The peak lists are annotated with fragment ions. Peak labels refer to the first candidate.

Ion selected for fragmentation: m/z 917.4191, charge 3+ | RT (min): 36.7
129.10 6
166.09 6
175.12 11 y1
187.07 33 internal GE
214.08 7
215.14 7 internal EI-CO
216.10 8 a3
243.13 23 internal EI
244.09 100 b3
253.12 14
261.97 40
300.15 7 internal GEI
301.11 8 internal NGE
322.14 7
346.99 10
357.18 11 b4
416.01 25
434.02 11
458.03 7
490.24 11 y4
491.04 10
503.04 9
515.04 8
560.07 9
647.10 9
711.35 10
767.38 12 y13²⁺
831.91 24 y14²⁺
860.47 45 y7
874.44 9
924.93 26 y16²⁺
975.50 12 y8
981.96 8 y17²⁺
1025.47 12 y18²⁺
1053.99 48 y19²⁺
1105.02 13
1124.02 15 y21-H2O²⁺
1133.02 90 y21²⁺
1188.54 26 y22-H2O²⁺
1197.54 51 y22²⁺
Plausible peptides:
#1 GGEIEGTGSNGEELQMADDTRLPMSR: 0.99
Mods: none; Elemental formula: C109H180N34O45S2; Calculated monoisotopic mass: 2749.2283 Da; Mass error: +2.6 ppm; Cleavages seen: 13 of 25; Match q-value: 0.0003; Precursor neutral mass: 2749.235 Da; Order not fixed by the main ion series: G1-E3, G6-T7, G11-E12, L14-D18, T20-L22, P23-S25

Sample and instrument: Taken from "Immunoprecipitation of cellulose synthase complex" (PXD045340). Species: Arabidopsis thaliana. The sample: material: seedlings; genotype: expressing LTi6b-GFP; treatment: control bait LTi6b-GFP; time: 10 days old; extract: GFP-Trap immunoprecipitation, on-bead trypsin digest. The peptides come from proteins digested with trypsin. MS/MS on Q Exactive, fragmentation by HCD.